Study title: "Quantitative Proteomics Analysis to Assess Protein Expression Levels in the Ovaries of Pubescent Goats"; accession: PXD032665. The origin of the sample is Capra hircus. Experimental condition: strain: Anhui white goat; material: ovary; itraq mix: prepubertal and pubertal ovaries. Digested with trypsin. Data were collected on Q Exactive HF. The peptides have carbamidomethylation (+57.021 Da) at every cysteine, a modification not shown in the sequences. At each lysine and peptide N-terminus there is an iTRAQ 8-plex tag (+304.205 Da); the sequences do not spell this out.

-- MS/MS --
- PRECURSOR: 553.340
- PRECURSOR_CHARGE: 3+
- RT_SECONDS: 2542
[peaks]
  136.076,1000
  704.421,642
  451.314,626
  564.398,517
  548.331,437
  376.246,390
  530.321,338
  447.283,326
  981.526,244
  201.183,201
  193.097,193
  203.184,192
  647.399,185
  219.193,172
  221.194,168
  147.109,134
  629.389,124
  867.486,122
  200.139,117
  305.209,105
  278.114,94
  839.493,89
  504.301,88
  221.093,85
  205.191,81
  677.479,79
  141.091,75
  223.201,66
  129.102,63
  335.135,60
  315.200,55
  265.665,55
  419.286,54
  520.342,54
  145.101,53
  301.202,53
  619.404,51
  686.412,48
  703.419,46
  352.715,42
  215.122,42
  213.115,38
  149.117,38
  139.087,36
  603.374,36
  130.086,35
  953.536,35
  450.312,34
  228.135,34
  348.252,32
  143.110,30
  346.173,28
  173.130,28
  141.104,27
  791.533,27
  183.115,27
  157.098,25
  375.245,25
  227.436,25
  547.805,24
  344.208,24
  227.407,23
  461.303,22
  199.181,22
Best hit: AATVGYNILK, probability 0.99
Calculated mass: 1657.0024 Da; Share of listed intensity explained: 71%; Bonds covered: 9 of 9; Source protein: Isoaspartyl peptidase/L-asparaginase (ASRGL1, A0A452FZP6); Residues: 31-40; Organism: Capra hircus; Measured neutral mass: 1656.998 Da; Residues whose order the peaks leave open: none
Interpreted peaks:
  129.102 VG-CO internal
  136.076 imm(Y)
  157.098 VG internal
  193.097 GY-CO internal
  221.093 GY internal
  305.209 cleaved tag
  335.135 GYN internal
  348.252 a1
  376.246 b1
  419.286 a2
  447.283 b2
  451.314 y1
  520.342 a3
  530.321 b3-H2O
  548.331 b3
  564.398 y2
  619.404 a4
  629.389 b4-H2O
  647.399 b4
  677.479 y3
  686.412 b5-H2O
  704.421 b5
  791.533 y4
  867.486 b6
  981.526 b7